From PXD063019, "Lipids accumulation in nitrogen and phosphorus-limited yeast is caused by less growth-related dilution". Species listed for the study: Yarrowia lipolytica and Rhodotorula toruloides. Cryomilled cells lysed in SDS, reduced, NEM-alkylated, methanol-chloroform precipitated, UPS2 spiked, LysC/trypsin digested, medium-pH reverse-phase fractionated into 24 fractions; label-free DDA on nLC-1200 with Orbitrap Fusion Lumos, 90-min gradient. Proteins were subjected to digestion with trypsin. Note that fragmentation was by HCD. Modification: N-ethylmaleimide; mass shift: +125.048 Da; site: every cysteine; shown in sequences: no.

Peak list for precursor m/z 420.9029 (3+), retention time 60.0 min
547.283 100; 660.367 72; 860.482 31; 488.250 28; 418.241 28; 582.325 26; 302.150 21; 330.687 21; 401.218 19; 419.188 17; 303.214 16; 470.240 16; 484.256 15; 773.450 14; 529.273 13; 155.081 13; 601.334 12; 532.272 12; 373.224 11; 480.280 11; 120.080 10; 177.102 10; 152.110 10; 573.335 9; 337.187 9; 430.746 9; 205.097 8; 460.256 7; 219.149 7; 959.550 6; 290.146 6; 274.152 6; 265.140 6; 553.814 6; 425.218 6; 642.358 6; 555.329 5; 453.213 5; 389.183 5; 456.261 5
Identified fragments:
y4	547.28
y5	660.37
y7	860.48
b5	488.25
y3	418.24
y10(2+)	582.33
b3	302.15
y5(2+)	330.69
b4	401.22
y2	303.21
b5-H2O	470.24
y6	773.45
y4-H2O	529.27
b2	155.08
b6	601.33
a4	373.22
y8(2+)	480.28
immonium F	120.08
int GF-CO	177.10
y2(2+)	152.11
a6	573.34
y7(2+)	430.75
int GF	205.10
a5	460.26
y8	959.55
a3	274.15
y4-H2O(2+)	265.14
y9(2+)	553.81
y5-H2O	642.36
Candidates, best first:
  PGFVSLLEDRK (secure, 99%)
Theoretical neutral mass: 1259.6874 Da
Precursor mass error: -0.4 ppm
Matched intensity: 86%
Order not fixed by the main ion series: R10-K11